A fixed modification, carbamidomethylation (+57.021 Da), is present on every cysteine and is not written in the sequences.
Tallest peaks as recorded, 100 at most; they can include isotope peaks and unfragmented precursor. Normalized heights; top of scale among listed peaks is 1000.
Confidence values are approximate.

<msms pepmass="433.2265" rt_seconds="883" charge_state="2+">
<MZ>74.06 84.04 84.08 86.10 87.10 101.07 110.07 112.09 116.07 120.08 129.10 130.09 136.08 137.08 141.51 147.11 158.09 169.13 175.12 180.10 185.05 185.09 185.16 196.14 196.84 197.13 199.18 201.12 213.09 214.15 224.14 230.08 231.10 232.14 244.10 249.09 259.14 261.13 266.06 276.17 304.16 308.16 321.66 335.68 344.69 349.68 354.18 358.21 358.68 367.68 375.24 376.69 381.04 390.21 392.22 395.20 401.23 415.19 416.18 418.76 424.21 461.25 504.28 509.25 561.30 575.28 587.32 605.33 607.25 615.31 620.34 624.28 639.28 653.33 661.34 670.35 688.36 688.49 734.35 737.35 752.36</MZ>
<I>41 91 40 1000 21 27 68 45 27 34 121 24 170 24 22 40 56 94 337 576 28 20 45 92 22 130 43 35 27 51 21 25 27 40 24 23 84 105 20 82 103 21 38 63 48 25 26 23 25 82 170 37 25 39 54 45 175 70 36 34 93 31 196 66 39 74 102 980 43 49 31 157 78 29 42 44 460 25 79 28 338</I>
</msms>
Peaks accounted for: y1 +R = 175.12, y2 +T = 276.17, y3 +V = 375.24, y4 +E = 504.28, y5 +T = 605.33, y6 +M[Oxidation] = 752.36, b2 +IM[Oxidation] = 261.13, y1-NH3 = 158.09, y2-NH3 = 259.14, y3-NH3 = 358.21, y5-H2O = 587.32, y6-CH4SO = 688.36, y6-H2O = 734.35, y6-H2O++ = 367.68, b2-CH4SO = 197.13, precursor-CH4SO++ = 401.23, internal-VT = 201.12, internal-TE-H2O = 213.09, internal-TE = 231.10, internal-M[Oxidation]T = 249.09, Imm-T = 74.06, Imm-E-H2O = 84.04, Imm-L/I = 86.10, Imm-R-NH3 = 112.09, Imm-L/I 13C = 87.10
Peptide call: IM[Oxidation]TEVTR, confident, 99%
Mods: oxidation on M2; Elemental formula: C35H64N10O13S; Calculated mass: 864.4375 Da; Error: +1.1 ppm; Explained intensity: 59%; Bonds covered: 6 of 6; From protein: ATP synthase subunit gamma, mitochondrial (TGME49_231910, A0A125YUH1); Location: 166-172; Taxon: Toxoplasma gondii; Measured neutral mass: 864.438 Da

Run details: Origin (species): Toxoplasma gondii ME49. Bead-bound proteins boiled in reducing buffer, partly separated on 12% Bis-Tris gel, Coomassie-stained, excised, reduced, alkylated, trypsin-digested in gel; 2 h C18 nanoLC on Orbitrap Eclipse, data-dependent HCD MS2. Sample conditions: strain: ME49; extract: in-gel tryptic digest. Enzymatic digestion was performed using trypsin. Mass spectrometer: Orbitrap Eclipse.